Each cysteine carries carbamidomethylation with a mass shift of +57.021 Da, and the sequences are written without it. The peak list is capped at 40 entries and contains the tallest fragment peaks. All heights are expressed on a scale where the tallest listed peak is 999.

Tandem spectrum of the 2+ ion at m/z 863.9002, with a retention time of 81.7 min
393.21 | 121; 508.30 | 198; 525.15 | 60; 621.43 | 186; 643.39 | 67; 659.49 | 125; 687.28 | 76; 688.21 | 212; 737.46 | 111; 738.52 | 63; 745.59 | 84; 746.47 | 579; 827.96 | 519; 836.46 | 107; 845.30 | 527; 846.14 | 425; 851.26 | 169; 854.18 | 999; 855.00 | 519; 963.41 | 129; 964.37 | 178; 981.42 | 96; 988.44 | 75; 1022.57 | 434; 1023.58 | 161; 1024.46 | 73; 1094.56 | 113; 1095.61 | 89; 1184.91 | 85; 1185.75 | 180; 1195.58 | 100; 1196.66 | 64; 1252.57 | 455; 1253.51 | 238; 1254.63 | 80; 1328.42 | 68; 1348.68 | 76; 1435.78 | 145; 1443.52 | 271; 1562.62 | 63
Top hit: QYSYYYISYDDLK[+6.0201] (confident, 99%)
Mods: a heavy SILAC label on K13
Mass error: -0.6 ppm
Intensity explained: 31%
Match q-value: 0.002
Protein match: Vacuolar transporter chaperone complex subunit 4 (VTC4, P47075)
Protein's organism: Saccharomyces cerevisiae
Order not fixed by the main ion series: Q1-Y2, Y6-I7, Y9-K13
Peak labels:
525.15  b4-NH3
659.49  y5
687.28  b5-H2O
688.21  b5-NH3
746.47  y6
963.41  b7-H2O
981.42  b7
1022.57  y8
1023.58  y8+i
1185.75  y9
1348.68  y10
1435.78  y11
1443.52  b11-H2O

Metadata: Derived from Saccharomyces cerevisiae. Recorded for this sample: run type: fraction series; material: mother cells; time: one synchronized cell cycle from virgin G1 cells; fraction: 4. Digestion of the proteins employed trypsin. What were the spectra measured on? LTQ Orbitrap. Fragment tolerance: 0.5 m/z.